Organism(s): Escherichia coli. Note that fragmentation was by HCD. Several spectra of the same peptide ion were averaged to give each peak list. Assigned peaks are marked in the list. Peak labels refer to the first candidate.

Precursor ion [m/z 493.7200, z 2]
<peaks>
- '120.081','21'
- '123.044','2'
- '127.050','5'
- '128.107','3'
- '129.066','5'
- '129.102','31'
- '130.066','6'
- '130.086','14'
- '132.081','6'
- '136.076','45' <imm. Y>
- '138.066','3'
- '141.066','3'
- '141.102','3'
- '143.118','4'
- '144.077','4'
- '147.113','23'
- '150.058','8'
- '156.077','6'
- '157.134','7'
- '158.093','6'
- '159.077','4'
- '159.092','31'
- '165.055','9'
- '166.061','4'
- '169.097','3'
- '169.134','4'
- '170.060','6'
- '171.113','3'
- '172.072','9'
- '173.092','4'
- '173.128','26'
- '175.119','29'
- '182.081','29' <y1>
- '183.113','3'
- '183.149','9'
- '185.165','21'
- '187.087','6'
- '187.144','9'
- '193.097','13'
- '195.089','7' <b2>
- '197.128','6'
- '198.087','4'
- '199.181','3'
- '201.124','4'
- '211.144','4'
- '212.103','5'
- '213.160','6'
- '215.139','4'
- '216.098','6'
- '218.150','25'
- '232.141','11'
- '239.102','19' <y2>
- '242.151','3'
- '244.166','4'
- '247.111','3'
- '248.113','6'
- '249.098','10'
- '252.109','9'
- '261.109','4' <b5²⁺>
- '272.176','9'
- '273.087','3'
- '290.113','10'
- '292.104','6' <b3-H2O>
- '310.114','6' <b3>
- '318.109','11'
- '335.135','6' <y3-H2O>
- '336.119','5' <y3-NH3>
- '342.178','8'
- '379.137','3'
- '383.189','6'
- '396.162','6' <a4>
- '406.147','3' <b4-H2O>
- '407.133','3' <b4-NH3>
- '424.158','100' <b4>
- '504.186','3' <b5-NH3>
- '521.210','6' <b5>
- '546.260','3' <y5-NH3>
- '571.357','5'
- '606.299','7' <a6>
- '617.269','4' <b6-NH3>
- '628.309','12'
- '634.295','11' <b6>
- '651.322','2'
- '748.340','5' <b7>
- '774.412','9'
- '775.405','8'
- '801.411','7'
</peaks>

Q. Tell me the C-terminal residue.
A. That is tyrosine (Y).

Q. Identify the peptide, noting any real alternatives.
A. HGDNPLNGY
Assignment confidence: confident